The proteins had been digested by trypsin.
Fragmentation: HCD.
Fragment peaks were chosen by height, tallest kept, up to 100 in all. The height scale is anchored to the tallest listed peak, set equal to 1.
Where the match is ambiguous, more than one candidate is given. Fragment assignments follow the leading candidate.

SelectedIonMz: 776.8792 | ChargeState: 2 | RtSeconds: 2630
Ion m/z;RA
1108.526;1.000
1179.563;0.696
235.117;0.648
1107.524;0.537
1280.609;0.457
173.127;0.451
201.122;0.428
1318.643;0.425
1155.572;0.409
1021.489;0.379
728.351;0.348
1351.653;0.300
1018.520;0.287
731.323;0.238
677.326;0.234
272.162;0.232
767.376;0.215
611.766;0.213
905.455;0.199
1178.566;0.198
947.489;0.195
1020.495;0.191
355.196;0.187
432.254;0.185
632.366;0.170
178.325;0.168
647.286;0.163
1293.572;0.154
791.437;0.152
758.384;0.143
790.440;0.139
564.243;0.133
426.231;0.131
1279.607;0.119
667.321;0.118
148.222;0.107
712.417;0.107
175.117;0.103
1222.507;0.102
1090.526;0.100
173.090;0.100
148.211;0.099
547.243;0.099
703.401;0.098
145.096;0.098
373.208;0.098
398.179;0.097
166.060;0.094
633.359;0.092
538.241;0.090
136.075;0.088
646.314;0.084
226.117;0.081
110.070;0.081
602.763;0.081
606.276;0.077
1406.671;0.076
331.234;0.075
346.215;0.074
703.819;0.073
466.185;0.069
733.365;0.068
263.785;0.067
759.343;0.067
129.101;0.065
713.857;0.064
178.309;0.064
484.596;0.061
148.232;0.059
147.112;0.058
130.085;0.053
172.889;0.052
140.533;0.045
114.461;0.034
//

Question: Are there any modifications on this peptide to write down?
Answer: No reportable modification.

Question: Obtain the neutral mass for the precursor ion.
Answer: The expression (m/z − 1.00728) × 2 evaluates to 1551.744 Da.

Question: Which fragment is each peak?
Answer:
ion	m/z
y1 +K	147.112
y3 +AL	331.234
y6 +ATE	632.366
y8 +WE	947.489
y9 +A	1018.520
y10 +H	1155.572
y11 +Y	1318.643
y12^2+ +H	728.351
b2 +PH	235.117
b3 +Y	398.179
b5 +HA	606.276
b9^2+	547.243
b10 +E	1222.507
b10^2+	611.766
b11 +A	1293.572
b11^2+	647.286
b12 +L	1406.671
b12^2+	703.819
y1-H2O	129.101
y1-NH3	130.085
b9-H2O^2+	538.241
b10-H2O^2+	602.763
imm. H	110.070
imm. Y	136.075

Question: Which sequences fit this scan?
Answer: PHYHAWEATEALK
Estimated probability: 0.99

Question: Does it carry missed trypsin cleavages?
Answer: None present.

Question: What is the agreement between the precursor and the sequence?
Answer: The theoretical value, m/z 776.8808, yields a relative error of -2.0 ppm.